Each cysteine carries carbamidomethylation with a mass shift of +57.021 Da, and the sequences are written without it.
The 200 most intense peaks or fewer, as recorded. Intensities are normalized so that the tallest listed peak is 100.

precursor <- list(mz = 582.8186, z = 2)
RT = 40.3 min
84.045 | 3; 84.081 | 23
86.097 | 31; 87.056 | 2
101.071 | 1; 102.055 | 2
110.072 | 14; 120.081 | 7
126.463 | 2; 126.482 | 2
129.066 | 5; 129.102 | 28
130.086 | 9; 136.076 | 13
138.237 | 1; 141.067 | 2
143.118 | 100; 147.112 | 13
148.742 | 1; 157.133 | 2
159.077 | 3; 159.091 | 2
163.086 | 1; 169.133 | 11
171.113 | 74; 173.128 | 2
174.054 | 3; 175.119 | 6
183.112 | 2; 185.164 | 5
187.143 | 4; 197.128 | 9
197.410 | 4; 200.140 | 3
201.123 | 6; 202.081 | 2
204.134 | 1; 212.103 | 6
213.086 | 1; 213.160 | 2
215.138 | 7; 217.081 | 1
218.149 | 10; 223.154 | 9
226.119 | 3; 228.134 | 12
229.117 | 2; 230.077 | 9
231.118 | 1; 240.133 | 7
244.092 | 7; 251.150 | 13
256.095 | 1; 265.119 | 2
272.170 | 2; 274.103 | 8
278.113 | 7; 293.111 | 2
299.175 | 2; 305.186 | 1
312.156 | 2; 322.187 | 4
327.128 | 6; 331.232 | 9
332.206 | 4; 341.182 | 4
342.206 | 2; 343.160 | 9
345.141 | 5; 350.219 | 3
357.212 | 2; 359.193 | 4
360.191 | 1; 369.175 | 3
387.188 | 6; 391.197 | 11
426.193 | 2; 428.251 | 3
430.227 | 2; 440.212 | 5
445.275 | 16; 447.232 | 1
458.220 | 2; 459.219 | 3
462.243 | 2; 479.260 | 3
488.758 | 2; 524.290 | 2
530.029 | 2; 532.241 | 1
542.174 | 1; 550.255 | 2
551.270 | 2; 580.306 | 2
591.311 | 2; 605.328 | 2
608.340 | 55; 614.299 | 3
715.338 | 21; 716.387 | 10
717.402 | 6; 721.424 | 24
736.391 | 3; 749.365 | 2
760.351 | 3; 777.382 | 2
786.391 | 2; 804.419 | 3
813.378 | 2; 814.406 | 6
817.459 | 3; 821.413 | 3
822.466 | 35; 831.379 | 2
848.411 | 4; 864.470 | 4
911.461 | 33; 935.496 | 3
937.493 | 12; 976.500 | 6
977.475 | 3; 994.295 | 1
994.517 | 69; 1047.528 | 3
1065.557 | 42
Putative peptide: VAGDTIYNLAK
Posterior probability: 0.99
Mods: none; Precursor error: +3.4 ppm; Cleavages seen: 10 of 10; Organism: Sordaria macrospora; Order not shown by the fragments: none
Fragment assignments: 147.112 y1, 218.149 y2, 331.232 y3, 445.275 y4, 608.340 y5, 721.424 y6, 822.466 y7, 937.493 y8, 994.517 y9, 1065.557 y10, 171.113 b2, 228.134 b3, 343.160 b4, 129.102 y1-H2O, 130.086 y1-NH3, 201.123 y2-NH3, 428.251 y4-NH3, 591.311 y5-NH3, 976.500 y9-H2O, 488.758 y9-H2O^2+, 426.193 b5-H2O, 143.118 a2, 200.140 a3, 101.071 internal AG-CO, 129.066 internal AG, 187.143 internal TI-CO, 197.128 internal TI-H2O, 215.138 internal TI, 217.081 internal DT, 244.092 internal AGD, 274.103 internal GDT, 278.113 internal YN, 345.141 internal AGDT, 387.188 internal GDTI, 391.197 internal IYN, 84.081 K-NH3 immonium, 86.097 L/I immonium, 87.056 N immonium, 136.076 Y immonium

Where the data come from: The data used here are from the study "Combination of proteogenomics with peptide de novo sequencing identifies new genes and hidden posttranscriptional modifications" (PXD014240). Organism of origin: Sordaria macrospora. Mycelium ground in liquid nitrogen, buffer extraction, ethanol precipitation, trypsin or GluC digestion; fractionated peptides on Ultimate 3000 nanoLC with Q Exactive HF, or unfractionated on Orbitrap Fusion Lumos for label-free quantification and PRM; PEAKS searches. Sample conditions: strain: R19027 (wild type); genotype: wild type; genome: PRJNA391581; material: mycelium; time: 7 days; medium: BMM liquid medium; method: trypsin digestion, pH 8. The proteins had been digested by trypsin.